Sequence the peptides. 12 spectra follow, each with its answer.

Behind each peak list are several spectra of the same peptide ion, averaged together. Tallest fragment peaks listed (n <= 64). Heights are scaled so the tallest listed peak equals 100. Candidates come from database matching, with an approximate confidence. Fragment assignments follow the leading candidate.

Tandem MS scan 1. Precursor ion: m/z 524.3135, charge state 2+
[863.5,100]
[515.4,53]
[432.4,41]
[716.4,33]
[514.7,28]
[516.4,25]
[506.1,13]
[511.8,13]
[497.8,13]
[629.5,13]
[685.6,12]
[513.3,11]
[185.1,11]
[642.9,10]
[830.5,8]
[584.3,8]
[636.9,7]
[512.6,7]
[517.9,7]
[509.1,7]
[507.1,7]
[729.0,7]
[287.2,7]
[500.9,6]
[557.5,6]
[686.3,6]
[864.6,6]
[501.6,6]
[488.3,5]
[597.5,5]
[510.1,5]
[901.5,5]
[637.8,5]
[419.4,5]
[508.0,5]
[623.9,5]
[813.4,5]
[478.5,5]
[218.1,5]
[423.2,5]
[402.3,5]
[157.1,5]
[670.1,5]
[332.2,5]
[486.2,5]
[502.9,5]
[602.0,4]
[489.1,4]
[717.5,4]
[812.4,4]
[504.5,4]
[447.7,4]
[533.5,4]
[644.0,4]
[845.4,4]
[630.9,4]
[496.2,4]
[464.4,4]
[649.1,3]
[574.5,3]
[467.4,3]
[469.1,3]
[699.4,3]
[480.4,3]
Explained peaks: 863.5 y8 | 515.4 precursor-H2O 2+ | 432.4 y8 2+ | 716.4 y7 | 629.5 y6 | 185.1 b2 | 830.5 b8 | 864.6 y8 13C | 901.5 b9 | 813.4 b8-NH3 | 218.1 y2 | 402.3 y4 | 157.1 a2 | 332.2 b3 | 812.4 b8-H2O | 845.4 y8-H2O
Candidate: ALFSLNALAK, 99%

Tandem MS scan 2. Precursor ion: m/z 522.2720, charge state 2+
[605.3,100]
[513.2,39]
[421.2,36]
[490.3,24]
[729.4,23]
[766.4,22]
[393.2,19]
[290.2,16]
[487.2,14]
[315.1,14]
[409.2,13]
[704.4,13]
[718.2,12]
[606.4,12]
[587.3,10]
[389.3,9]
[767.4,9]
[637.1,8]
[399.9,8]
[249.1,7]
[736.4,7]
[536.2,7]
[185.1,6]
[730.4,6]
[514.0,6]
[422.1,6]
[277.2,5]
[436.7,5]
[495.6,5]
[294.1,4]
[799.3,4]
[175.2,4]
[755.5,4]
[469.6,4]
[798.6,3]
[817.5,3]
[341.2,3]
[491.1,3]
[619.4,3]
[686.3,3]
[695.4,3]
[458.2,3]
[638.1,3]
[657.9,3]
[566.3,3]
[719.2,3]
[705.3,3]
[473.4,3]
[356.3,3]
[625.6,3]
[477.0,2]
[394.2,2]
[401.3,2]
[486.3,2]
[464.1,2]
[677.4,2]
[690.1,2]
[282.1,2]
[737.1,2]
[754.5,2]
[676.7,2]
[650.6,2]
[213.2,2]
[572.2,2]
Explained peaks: 605.3 y5 | 513.2 precursor-H2O 2+ | 421.2 b4-H2O | 490.3 y4 | 290.2 y2 | 409.2 y7 2+ | 704.4 y6 | 606.4 y5 13C | 587.3 y5-H2O | 389.3 y3 | 736.4 b7-H2O | 422.1 b4-H2O 13C | 175.2 y1 | 817.5 y7 | 491.1 y4 13C | 705.3 y6 13C | 754.5 b7
Candidate: EPLVDTVDR, 99%

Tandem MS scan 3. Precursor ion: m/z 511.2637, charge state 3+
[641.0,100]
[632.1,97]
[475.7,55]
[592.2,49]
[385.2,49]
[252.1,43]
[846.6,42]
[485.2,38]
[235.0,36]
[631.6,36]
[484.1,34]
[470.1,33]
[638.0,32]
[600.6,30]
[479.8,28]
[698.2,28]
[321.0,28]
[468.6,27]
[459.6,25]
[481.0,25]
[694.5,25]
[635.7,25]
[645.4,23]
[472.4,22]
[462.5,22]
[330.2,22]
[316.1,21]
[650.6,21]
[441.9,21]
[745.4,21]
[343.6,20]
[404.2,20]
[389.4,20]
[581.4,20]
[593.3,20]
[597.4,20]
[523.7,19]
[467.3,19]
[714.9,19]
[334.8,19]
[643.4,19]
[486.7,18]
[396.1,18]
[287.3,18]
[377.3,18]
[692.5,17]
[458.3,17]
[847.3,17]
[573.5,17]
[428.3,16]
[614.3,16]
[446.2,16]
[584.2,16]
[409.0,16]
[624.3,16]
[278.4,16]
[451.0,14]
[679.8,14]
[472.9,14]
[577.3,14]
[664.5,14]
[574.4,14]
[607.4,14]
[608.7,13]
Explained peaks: 641.0 y12 2+ | 592.2 y11 2+ | 385.2 b7-H2O 2+ | 252.1 b2 | 846.6 y8 | 698.2 y13 2+ | 330.2 y4-H2O | 745.4 y7 | 523.7 y10 2+ | 287.3 b5 2+ | 614.3 y6-H2O | 451.0 b8 2+
Candidate: HNPHSITIHFGGSK, 98%

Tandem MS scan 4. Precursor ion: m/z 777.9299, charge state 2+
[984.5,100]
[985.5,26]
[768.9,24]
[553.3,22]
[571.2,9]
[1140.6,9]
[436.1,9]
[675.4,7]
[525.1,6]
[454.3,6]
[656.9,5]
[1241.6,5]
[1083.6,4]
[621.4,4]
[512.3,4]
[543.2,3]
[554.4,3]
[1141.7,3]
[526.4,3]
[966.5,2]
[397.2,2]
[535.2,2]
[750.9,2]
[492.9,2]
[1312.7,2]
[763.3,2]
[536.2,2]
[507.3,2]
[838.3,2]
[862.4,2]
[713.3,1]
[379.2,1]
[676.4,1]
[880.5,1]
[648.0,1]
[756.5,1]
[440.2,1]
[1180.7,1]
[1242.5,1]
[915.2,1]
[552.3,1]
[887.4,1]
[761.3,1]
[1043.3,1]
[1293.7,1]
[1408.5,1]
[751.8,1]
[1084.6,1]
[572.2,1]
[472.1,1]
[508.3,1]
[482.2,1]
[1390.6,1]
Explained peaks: 984.5 y8 | 985.5 y8 13C | 768.9 precursor-H2O 2+ | 553.3 b6-H2O | 571.2 b6 | 1140.6 y10 | 675.4 y5 | 454.3 b5-H2O | 656.9 y12 2+ | 1241.6 y11 | 1083.6 y9 | 621.4 y11 2+ | 512.3 y4 | 543.2 a6 | 554.4 b6-H2O 13C | 1141.7 y10 13C | 966.5 y8-H2O | 397.2 b4-H2O | 676.4 y5 13C | 880.5 b9 | 1242.5 y11 13C | 1293.7 b12 | 1084.6 y9 13C | 572.2 b6 13C
Candidate: ELATGVPIVYHLDK, 99%

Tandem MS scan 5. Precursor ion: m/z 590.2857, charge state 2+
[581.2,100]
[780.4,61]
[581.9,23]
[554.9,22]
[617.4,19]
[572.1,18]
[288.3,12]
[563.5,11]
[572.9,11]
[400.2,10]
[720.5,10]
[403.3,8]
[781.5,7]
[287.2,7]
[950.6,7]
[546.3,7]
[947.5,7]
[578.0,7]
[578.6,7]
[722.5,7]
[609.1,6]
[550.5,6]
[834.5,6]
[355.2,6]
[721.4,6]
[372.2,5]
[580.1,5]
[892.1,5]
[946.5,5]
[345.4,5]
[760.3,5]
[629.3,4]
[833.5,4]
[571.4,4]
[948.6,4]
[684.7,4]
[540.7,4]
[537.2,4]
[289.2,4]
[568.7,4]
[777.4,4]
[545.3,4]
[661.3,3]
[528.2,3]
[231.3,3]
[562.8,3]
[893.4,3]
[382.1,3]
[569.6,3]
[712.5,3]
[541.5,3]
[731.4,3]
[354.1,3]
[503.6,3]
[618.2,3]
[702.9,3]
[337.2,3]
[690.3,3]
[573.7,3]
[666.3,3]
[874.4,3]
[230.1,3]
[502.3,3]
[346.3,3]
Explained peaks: 581.2 precursor-H2O 2+ | 780.4 y6 | 617.4 y5 | 288.3 y2 | 563.5 b5 | 400.2 b4 | 403.3 y3 | 781.5 y6 13C | 287.2 b3 | 950.6 y8 | 546.3 b5-NH3 | 372.2 a4 | 760.3 b7-NH3 | 777.4 b7 | 545.3 b5-H2O | 661.3 b6-NH3 | 874.4 b8-H2O | 230.1 b2 | 502.3 y4
Candidate: DNGLYDVDIR, 99%

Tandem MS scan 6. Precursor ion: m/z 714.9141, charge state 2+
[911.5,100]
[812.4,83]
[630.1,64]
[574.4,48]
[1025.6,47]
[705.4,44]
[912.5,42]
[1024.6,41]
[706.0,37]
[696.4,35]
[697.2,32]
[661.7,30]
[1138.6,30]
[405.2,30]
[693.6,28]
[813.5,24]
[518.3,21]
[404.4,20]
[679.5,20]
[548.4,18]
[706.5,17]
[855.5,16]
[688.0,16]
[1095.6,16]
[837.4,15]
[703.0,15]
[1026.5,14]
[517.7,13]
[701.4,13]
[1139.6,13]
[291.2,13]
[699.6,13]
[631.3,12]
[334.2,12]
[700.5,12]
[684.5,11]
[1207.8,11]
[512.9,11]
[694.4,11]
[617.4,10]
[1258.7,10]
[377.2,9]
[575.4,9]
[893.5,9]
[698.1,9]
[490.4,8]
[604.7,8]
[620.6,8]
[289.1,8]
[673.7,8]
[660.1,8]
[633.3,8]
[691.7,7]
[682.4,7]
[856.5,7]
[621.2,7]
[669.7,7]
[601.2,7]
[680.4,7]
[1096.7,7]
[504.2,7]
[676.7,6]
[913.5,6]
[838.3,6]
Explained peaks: 911.5 y9 | 812.4 y8 | 630.1 y12 2+ | 574.4 y6 | 1025.6 b10 | 1024.6 y10 | 706.0 precursor-H2O 2+ | 1138.6 b11 | 405.2 b4 | 813.5 y8 13C | 518.3 b5 | 679.5 y13 2+ | 548.4 y11 2+ | 855.5 b8 | 1095.6 y11 | 837.4 b8-H2O | 1026.5 b10 13C | 1139.6 b11 13C | 291.2 y3 | 334.2 b3 | 512.9 y10 2+ | 617.4 b6 | 1258.7 y12 | 377.2 a4 | 575.4 y6 13C | 893.5 y9-H2O | 856.5 b8 13C | 1096.7 y11 13C | 838.3 b8-H2O 13C
Candidate: AVYAIVTHGILSGK, 99%

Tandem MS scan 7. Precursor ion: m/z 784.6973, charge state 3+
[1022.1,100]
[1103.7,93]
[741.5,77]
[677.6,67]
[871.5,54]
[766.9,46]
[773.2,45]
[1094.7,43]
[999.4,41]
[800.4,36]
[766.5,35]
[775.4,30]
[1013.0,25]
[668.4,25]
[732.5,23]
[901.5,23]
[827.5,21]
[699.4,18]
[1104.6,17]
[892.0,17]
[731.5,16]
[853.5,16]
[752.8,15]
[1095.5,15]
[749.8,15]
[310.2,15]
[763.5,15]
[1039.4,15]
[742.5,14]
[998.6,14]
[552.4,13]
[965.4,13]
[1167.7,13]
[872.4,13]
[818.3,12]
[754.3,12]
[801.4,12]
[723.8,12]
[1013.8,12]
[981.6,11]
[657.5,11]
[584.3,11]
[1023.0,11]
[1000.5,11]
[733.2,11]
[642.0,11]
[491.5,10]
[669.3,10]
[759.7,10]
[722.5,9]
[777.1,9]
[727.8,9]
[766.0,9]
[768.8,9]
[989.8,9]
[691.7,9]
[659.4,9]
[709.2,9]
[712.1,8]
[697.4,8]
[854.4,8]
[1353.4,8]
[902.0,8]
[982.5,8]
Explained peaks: 1022.1 b19 2+ | 1103.7 b20 2+ | 741.5 b14 2+ | 677.6 b13 2+ | 871.5 y7 | 1094.7 b20-H2O 2+ | 999.4 y8 | 800.4 y6 | 766.5 b7 | 668.4 b13-H2O 2+ | 732.5 b14-H2O 2+ | 827.5 b16 2+ | 699.4 y5 | 892.0 b17-H2O 2+ | 853.5 b8 or y7-H2O | 310.2 y2 | 1039.4 b10 | 998.6 y18 2+ | 552.4 y4 | 965.4 b18 2+ | 1167.7 b11 | 872.4 y7 13C | 801.4 y6 13C | 981.6 y8-H2O | 657.5 y11 2+ | 584.3 b11 2+ or y10-H2O 2+ | 1000.5 y8 13C | 642.0 b12 2+ | 777.1 b15 2+ | 982.5 y8-H2O 13C
Candidate: DIQSGQHSSVQDAQATM(ox)ELYK, 99%

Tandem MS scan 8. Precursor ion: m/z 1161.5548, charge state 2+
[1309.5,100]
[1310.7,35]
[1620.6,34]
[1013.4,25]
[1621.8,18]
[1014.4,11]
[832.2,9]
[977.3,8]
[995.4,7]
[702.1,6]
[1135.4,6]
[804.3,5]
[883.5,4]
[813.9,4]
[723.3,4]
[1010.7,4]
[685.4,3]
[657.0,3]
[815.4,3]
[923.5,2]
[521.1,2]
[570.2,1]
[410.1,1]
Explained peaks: 1309.5 y13 | 1310.7 y13 13C | 1620.6 y16 | 1013.4 b8 | 1014.4 b8 13C | 995.4 b8-H2O | 702.1 b5 | 883.5 y17-H2O 2+ | 723.3 y7 | 923.5 y9
Candidate: EFFDYPTIPSDSSITTSSLSK, 90%

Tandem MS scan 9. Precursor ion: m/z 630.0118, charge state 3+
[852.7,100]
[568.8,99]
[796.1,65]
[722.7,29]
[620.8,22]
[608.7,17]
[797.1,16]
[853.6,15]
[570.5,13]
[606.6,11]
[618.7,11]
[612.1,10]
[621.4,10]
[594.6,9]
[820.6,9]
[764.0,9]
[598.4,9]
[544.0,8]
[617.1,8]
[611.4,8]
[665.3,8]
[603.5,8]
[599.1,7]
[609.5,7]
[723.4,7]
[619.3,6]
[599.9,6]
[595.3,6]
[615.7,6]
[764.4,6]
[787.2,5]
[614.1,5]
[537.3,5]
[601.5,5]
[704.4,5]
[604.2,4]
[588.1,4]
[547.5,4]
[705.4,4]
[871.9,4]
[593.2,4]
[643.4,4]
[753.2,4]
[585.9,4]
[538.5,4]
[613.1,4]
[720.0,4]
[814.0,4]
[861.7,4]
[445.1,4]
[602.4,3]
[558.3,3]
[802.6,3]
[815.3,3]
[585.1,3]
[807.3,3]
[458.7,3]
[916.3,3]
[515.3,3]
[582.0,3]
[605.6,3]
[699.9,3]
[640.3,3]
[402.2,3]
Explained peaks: 852.7 y15 2+ | 568.8 y15 3+ | 796.1 y14 2+ | 722.7 y13 2+ | 608.7 y11 2+ | 606.6 y16 3+ | 643.4 y5 | 402.2 y3
Candidate: ALIM(ox)DLEGLTGDQIVKR, 99%

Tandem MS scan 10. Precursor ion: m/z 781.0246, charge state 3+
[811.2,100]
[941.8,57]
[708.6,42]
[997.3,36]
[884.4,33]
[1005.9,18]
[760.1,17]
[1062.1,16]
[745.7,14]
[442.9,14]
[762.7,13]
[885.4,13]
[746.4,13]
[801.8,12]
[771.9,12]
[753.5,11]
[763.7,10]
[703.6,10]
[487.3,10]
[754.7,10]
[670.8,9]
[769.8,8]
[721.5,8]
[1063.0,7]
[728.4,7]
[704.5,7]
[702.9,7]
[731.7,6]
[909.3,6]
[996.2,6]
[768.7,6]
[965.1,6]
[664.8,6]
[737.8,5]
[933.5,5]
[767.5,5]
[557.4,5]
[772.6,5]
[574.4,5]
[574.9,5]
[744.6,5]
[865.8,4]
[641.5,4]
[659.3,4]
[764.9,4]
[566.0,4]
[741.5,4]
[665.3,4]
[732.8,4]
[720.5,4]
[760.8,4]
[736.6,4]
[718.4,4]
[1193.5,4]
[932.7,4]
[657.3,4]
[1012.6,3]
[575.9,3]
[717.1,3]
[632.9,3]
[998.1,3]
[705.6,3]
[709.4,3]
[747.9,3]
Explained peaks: 811.2 y13 2+ | 941.8 y15 2+ | 708.6 y17 3+ | 884.4 y7 or y14 2+ | 1005.9 y16 2+ | 1062.1 y17 2+ | 442.9 y7 2+ | 762.7 y12 2+ | 753.5 y12-H2O 2+ | 487.3 y4 | 670.8 y16 3+ | 721.5 b6 | 574.4 b5 | 574.9 y9 2+ | 1193.5 b10
Candidate: FAIQNM(ox)PPYDYTPYHPNEK, 99%

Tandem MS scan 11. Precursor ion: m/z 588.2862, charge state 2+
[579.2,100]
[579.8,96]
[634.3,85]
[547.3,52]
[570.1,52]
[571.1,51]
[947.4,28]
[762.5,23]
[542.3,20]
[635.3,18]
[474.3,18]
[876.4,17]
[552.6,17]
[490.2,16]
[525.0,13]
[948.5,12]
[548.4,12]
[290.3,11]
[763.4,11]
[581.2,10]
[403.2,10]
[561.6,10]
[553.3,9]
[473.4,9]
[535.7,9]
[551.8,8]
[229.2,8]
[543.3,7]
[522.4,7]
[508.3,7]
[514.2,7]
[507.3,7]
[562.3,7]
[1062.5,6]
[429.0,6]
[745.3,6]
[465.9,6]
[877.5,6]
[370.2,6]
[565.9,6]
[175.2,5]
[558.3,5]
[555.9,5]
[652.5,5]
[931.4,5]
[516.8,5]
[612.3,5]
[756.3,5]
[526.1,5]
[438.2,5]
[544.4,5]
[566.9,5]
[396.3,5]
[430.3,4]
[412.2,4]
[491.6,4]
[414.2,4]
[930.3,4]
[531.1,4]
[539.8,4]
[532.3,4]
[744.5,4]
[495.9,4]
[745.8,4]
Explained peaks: 579.2 precursor-H2O 2+ | 634.3 y6 | 547.3 y5 | 947.4 y9 | 762.5 y7 | 542.3 b5 | 635.3 y6 13C | 474.3 y9 2+ | 876.4 y8 | 490.2 y4 | 948.5 y9 13C | 548.4 y5 13C | 290.3 y2 | 763.4 y7 13C | 403.2 y3 | 229.2 b2 | 543.3 b5 13C | 514.2 a5 | 1062.5 y10 | 877.5 y8 13C | 175.2 y1 | 612.3 b6-NH3 | 756.3 b8-NH3 | 396.3 b4-H2O | 414.2 b4
Candidate: IDANQSGSIDR, 99%

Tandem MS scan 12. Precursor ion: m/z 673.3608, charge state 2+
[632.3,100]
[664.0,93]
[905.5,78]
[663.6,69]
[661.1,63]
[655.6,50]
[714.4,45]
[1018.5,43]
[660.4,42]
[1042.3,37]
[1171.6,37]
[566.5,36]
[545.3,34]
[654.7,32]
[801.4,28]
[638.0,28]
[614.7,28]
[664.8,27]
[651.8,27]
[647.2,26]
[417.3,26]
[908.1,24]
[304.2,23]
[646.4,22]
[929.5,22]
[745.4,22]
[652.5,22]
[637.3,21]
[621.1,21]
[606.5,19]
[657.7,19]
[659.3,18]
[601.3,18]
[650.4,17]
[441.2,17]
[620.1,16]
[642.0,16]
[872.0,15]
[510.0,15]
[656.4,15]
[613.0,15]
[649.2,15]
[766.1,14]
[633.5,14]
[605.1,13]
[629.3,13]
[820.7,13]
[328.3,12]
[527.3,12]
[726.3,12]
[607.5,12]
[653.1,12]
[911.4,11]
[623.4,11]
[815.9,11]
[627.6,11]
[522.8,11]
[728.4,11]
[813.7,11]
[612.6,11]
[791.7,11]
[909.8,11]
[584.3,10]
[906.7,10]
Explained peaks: 632.3 y5 | 664.0 precursor-H2O 2+ | 905.5 y7 | 714.4 b6 | 1018.5 y8 | 1171.6 b10 | 566.5 y9 2+ | 545.3 y4 | 801.4 b7 | 417.3 y3 | 304.2 y2 | 929.5 b8 | 745.4 y6 | 601.3 b5 | 441.2 b4 | 510.0 y8 2+ | 328.3 b3 | 527.3 y4-H2O | 911.4 b8-H2O | 728.4 y6-NH3
Candidate: DVLLC(cam)ISQLER, 99%

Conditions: Origin (species): Schizosaccharomyces pombe. MS2 fragmentation method: CID. Fragments were measured at unit resolution, so match them within 0.5 m/z.